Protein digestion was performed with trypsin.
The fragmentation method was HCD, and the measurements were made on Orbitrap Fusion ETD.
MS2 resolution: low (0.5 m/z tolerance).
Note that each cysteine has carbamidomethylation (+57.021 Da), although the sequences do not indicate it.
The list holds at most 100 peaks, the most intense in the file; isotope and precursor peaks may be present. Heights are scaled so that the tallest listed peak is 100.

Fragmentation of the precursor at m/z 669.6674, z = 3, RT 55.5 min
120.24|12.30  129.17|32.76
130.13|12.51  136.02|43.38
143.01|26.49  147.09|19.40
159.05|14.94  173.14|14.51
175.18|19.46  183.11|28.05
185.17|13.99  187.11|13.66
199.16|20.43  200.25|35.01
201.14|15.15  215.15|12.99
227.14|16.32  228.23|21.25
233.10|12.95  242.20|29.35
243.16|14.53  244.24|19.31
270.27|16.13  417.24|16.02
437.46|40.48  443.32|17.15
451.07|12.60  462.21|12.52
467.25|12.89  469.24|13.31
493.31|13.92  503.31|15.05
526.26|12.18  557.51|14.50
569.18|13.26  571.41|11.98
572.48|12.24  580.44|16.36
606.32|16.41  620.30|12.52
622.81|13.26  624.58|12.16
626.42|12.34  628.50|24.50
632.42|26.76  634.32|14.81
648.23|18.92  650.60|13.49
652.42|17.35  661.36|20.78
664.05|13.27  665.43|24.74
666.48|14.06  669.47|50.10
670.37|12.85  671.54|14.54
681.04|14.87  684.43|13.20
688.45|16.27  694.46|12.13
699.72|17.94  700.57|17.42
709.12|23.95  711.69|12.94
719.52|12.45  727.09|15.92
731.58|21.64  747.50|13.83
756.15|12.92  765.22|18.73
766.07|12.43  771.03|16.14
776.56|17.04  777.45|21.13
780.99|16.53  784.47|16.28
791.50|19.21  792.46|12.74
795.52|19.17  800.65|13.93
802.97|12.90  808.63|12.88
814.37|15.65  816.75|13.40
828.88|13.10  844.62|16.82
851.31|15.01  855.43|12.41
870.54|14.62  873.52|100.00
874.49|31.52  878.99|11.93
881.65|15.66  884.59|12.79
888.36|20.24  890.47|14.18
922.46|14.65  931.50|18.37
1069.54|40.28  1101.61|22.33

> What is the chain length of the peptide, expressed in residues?
Number of residues: 18.

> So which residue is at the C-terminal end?
Arginine [R].

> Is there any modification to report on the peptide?
Negative.

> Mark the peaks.
175.18 → y1
469.24 → y3
606.32 → y4
719.52 → y5
776.56 → y6
873.52 → y7
437.46 → y7++
1101.61 → y9
665.43 → y12++
709.12 → y13++
890.47 → y16++
228.23 → b2
200.25 → a2
120.24 → Imm-F
136.02 → Imm-Y
874.49 → y7 M+1

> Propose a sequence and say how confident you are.
QVYSLSGNGPMPGLHFFR
ID confidence: confident, 99%

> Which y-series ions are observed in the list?
y1, y3, y4, y5, y6, y7, y9, y12, y13 and y16.